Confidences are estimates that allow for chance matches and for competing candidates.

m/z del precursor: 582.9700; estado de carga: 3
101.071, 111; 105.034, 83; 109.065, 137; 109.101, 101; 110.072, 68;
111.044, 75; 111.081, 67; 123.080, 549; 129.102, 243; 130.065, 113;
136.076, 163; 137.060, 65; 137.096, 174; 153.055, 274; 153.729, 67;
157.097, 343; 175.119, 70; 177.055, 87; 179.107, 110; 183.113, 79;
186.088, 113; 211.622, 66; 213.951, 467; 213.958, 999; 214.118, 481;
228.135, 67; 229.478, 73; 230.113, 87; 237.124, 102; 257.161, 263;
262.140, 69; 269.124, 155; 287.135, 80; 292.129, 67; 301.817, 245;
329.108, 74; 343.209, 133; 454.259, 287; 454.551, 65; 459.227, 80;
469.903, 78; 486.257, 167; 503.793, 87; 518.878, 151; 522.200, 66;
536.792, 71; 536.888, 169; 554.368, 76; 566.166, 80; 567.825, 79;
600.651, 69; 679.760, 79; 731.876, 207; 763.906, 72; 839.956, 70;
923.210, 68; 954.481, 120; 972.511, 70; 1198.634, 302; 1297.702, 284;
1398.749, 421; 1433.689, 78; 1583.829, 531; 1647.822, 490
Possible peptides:
1. VGGATYQVPM(+15.99)EVRPAR 0.99
Modified residues: oxidation on M10
Elemental formula: C75H123N23O23S
Intensity explained: 43%
From protein: Small ribosomal subunit protein uS7 (rpsG, P74229)
Taxon: Synechocystis sp.
Neutral mass: 1745.888 Da
Annotation: 101.071: imm Q, 129.102: a2, 136.076: imm Y, 157.097: b2, 175.119: y1, 186.088: internal-GGA, 214.118: b3, 230.113: internal-GAT, 287.135: internal-GGAT, 343.209: y3, 454.259: y8-CH4SO++, 486.257: y8++, 731.876: y12++, 954.481: y8-NH3, 1198.634: y10, 1297.702: y11-CH4SO, 1398.749: y12-CH4SO, 1583.829: y15-CH4SO, 1647.822: y15

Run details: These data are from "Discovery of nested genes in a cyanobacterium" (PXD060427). Sample organism: Synechocystis sp. PCC 6803. Cleavage enzyme: trypsin. For these measurements the instrument was Q Exactive HF. Fragments with a clear isotope pattern were recalculated as singly charged ions.